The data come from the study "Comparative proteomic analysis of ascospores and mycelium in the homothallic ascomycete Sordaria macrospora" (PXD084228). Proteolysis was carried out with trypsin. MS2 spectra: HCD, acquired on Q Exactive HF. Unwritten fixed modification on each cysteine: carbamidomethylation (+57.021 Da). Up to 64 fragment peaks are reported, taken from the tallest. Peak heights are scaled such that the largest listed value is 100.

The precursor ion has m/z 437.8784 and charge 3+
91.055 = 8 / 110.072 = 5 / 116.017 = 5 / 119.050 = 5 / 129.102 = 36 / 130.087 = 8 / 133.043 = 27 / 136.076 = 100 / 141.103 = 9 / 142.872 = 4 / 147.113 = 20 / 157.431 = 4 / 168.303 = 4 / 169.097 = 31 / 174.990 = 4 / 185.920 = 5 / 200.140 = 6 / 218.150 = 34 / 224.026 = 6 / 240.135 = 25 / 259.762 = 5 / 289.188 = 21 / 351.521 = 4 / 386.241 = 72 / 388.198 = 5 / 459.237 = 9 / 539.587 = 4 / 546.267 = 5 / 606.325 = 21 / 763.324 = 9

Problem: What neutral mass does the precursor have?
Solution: A neutral mass of 1310.613 Da follows from (m/z − 1.00728) × 3.

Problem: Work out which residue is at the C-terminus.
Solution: Lysine [K].

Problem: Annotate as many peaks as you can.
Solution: 136.08 is imm Y, 386.24 is y4, 129.10 is y1-H2O, 218.15 is y2, 169.10 is PA internal, 133.04 is imm C(cam), 240.14 is PAA internal, 289.19 is y3, 606.33 is y6, 147.11 is y1, 459.24 is b4, 141.10 is PA-CO internal, 763.32 is b7, 130.09 is y1-NH3, 200.14 is y2-H2O, 388.20 is b3, 546.27 is b5

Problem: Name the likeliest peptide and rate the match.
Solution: KVCASCGYPAAK
Probability correct: 99%

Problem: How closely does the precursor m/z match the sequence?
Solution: The calculated m/z is 437.8777, so the error is +1.7 ppm.

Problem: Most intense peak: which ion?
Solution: The ion observed at m/z 136.076 is imm Y. It represents the immonium ion of tyrosine.

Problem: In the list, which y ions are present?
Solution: y1, y2, y3, y4 and y6.